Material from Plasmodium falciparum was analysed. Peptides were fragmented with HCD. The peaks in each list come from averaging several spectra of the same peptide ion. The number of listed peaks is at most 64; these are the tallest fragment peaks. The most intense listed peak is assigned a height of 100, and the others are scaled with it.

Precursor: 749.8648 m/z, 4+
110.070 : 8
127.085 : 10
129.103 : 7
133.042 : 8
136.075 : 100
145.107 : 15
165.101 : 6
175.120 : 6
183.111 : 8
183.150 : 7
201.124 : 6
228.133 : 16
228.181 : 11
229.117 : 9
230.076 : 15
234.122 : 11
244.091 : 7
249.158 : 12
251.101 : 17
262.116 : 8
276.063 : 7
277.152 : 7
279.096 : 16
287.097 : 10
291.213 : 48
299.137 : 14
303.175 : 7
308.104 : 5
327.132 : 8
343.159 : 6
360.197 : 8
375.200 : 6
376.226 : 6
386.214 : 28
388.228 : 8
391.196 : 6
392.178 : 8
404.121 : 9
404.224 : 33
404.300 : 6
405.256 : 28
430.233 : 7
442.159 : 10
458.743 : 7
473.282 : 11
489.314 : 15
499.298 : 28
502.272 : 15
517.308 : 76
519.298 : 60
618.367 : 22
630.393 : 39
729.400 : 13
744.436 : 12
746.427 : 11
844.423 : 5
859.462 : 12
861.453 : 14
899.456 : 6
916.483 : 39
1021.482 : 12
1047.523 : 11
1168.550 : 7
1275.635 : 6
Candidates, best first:
  (itraq4)-SATLINDGMLDYYLNFC(cam)DQVNNK(itraq4): near certain
Modifications: an iTRAQ 4-plex tag on the N-terminus, carbamidomethylation on C17 and an iTRAQ 4-plex tag on K23; Theoretical neutral mass: 2995.4299 Da; Cleavages seen: 17 of 22; Order not fixed by the main ion series: S1-A2, L10-D11, Y12-N15
Peak identities:
C(cam) immonium 133.04
Y immonium 136.08
cleaved tag 145.11
internal LD-CO 201.12
internal IN 228.13
internal LD 229.12
internal ND 230.08
internal NF-CO 234.12
internal DQ 244.09
internal YL-CO 249.16
internal DY-CO 251.10
internal NF 262.12
internal C(cam)D 276.06
internal YL 277.15
internal DY 279.10
internal NDG 287.10
y1 291.21
internal YY-CO 299.14
b2 303.18
internal FC(cam) 308.10
internal YY 327.13
internal IND 343.16
internal LNF 375.20
a3 376.23
b3-H2O 386.21
y2-NH3 388.23
internal YLN 391.20
internal LDY 392.18
internal C(cam)DQ 404.12
b3 404.22
y2 405.26
internal DYY 442.16
a4 489.31
b4-H2O 499.30
y3-NH3 502.27
b4 517.31
y3 519.30
y4 618.37
b5 630.39
y5-NH3 729.40
b6 744.44
y5 746.43
y6-NH3 844.42
b7 859.46
y6 861.45
b8-NH3 899.46
b8 916.48
y7 1021.48
b9 1047.52
y8 1168.55
b11 1275.64